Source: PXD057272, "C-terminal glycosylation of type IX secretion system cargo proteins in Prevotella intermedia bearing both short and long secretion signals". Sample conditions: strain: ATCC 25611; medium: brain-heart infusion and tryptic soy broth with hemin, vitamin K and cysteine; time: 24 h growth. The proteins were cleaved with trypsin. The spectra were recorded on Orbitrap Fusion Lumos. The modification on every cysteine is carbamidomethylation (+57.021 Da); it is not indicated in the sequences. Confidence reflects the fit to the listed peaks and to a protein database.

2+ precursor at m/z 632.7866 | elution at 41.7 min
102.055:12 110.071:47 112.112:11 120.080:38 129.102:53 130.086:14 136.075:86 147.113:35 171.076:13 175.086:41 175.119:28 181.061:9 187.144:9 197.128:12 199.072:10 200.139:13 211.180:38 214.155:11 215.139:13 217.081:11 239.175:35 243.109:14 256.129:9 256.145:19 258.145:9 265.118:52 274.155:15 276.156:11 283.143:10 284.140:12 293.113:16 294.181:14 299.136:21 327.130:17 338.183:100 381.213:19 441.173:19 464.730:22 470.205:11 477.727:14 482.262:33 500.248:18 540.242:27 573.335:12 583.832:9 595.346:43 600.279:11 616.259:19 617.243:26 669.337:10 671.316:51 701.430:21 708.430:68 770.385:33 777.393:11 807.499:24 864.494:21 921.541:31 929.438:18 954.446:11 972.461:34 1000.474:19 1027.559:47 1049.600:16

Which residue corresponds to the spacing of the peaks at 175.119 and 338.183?
That is a gap of 163.064, so it matches tyrosine (Y) (residue mass 163.063).

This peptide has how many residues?
9 residues.

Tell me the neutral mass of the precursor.
Neutral mass = 2 × (m/z − 1.00728) = 1263.559 Da.

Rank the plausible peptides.
#1 YEW(+15.99)VAFDYR (90%)

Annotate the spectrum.
102.06,imm(E)
120.08,imm(F)
136.08,imm(Y)
175.12,y1
265.12,a2
293.11,b2
338.18,y2
477.73,y7-H2O^2
600.28,y4
671.32,y5
770.39,y6
954.45,y7-H2O
972.46,y7